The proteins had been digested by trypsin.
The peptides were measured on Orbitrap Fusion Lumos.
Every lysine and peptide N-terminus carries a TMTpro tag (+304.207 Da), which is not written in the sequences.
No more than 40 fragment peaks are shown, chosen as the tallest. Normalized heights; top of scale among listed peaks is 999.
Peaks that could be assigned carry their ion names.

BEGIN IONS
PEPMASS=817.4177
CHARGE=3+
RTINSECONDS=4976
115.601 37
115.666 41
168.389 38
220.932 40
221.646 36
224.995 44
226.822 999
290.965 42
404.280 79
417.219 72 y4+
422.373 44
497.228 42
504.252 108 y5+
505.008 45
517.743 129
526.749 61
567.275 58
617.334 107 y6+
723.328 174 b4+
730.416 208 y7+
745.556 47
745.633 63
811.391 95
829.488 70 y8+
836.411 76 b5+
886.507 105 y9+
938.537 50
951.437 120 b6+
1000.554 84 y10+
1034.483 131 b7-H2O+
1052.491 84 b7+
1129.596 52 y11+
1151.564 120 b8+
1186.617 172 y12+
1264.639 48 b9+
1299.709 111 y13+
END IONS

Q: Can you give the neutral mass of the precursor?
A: First m/z − 1.00728, then × 3: 2449.231 Da.

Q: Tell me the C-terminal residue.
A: Arginine [R].

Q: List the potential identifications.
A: MDDGLDTVIGENGVLLSGGQR - 99%

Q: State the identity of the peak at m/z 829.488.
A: Ion: y8+. m/z: 829.488. Corresponds to the last 8 residues (VLLSGGQR), charge 1+.

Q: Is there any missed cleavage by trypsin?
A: None.

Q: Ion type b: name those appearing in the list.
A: b4, b5, b6, b7, b8 and b9.

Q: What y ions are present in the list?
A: y4, y5, y6, y7, y8, y9, y10, y11, y12 and y13.